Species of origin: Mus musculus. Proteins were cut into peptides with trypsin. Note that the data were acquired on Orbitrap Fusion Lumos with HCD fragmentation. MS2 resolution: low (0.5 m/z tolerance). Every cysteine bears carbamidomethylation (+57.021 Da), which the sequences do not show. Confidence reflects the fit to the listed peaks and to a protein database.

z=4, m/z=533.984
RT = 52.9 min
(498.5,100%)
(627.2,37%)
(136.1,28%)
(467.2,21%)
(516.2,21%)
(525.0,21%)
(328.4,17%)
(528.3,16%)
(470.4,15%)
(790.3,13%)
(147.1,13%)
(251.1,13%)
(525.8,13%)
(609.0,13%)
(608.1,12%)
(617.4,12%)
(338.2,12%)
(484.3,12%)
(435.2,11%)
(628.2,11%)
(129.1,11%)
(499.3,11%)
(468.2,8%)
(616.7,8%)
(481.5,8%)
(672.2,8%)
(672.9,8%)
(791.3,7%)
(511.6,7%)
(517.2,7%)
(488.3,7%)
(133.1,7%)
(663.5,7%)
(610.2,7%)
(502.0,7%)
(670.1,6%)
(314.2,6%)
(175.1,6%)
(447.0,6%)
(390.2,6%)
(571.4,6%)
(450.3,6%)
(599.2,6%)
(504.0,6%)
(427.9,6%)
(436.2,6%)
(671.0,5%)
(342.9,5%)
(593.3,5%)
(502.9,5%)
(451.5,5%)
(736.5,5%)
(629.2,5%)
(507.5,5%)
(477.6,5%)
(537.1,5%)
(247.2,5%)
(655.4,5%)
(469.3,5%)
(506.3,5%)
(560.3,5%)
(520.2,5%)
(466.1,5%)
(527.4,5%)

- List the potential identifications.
  IHTGEKPYECQYCEYR
P(correct): 99%
Other possibilities: n/a

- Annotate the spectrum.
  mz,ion
136.1,immonium Y
175.1,y1+
251.1,b2+
338.2,y2+
467.2,y3+
468.2,y3+ 13C
520.2,b5-H2O+
528.3,b9++
627.2,y4+
628.2,y4+ 13C
790.3,y5+
791.3,y5+ 13C

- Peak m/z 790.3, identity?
  The peak at m/z 790.3 is assigned to y5+, which represents the last 5 residues (YCEYR), charge 1+.

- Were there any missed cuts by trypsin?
  No missed cleavages.

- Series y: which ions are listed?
  y1, y2, y3, y4 and y5.